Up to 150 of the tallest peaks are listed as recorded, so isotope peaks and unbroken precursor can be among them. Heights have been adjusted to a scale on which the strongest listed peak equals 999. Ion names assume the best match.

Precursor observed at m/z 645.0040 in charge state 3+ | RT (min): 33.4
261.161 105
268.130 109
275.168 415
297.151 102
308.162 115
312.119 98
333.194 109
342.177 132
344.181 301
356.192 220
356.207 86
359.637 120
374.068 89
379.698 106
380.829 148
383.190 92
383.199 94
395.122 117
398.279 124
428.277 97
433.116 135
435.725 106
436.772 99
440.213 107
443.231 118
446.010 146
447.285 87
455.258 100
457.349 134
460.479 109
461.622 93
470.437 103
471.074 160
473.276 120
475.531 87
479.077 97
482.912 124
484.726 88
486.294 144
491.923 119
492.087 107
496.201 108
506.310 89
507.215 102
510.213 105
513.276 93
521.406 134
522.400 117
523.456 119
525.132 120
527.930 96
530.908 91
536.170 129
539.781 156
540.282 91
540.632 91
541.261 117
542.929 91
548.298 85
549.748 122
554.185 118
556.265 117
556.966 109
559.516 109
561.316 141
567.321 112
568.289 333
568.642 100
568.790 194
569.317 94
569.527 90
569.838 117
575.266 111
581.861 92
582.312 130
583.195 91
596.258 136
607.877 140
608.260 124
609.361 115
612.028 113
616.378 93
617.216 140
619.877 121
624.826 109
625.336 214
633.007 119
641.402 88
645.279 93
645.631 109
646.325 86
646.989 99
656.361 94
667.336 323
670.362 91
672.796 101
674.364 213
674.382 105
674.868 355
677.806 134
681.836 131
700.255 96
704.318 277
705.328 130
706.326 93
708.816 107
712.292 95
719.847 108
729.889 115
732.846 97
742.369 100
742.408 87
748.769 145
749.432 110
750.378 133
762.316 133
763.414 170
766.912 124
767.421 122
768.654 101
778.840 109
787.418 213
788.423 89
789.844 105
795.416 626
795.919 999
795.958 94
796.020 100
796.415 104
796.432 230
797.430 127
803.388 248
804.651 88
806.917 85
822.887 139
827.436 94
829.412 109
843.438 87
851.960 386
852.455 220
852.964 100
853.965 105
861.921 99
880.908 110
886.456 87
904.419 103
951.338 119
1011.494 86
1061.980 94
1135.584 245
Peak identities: y3 at 275.17, int GKF at 333.19, int GGQV at 342.18, b3 at 344.18, int LGGQ at 356.19, b4-H2O at 383.19, b5-H2O at 440.21, y5-H2O at 443.23, y10++ at 539.78, y10++ M+1 at 540.28, y11++ at 568.29, y11++ M+1 at 568.79, y12++ at 624.83, b7-H2O at 667.34, y13++ at 674.36, y7 at 704.32, y14-NH3++ at 729.89, y15++ at 766.91, y16++ at 795.42, y16++ M+1 at 795.92, y16++ M+2 at 796.42, y8 at 803.39, y17-NH3++ at 843.44, y17++ at 851.96, y17++ M+1 at 852.46, y17++ M+2 at 852.96, y11 at 1135.58
Top candidate: ETLGGQVLGKFVENADGAK
Probability correct: 99%
Calculated mass: 1931.9953 Da | Error: -2.6 ppm | Intensity explained: 31% | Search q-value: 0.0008 | Protein: Late embryogenesis abundant protein D-34-like isoform X1 (LOC101495601, A0A1S3DX03) | Precursor neutral mass: 1931.990 Da | Termini: one end was not made by the enzyme | Order not fixed by the main ion series: E1-T2, G5-Q6, K10-F11, E13-D16, G17-K19

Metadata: The study examines how germination, homogenisation of sprouts and co-incubation of homogenates from different species enhance proteolysis of seed proteins. Peptides released from chickpea, lentil, mung bean and broccoli were profiled in soaked seeds, sprouted seeds, and homogenised sprouts incubated alone or mixed with other species. Analysis was carried out on timsTOF Pro.